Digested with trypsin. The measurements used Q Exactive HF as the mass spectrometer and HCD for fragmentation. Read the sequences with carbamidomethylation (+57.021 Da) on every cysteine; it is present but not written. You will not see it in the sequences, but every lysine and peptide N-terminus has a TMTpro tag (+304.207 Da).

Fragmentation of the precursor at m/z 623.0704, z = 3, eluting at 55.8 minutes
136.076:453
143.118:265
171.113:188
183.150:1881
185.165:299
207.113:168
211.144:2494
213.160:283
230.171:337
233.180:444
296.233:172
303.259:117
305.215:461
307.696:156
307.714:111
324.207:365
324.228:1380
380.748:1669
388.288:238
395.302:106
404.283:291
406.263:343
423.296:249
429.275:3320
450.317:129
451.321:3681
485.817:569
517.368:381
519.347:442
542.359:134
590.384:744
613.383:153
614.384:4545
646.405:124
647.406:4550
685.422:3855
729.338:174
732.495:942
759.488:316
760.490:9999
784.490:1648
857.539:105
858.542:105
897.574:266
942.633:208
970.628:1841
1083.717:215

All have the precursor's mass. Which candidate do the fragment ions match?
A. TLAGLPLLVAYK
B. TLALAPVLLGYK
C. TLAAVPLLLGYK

Option A, TLAGLPLLVAYK.

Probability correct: 99%
Fragment matches: 136.076 -> Imm-Y | 143.118 -> int. GL-CO | 171.113 -> int. GL | 183.150 -> int. LP-CO | 185.165 -> int. LV-CO | 211.144 -> int. LP | 213.160 -> int. LV | 305.215 -> whole tag | 307.696 -> y2^2+ | 324.228 -> int. LPL | 406.263 -> b1 | 423.296 -> int. PLLV | 451.321 -> y1 | 519.347 -> b2 | 590.384 -> b3 | 614.384 -> y2 | 647.406 -> b4 | 685.422 -> y3 | 732.495 -> a5 | 760.490 -> b5 | 784.490 -> y4 | 857.539 -> b6 | 858.542 -> b6 M+1 | 897.574 -> y5 | 942.633 -> a7 | 970.628 -> b7 | 1083.717 -> b8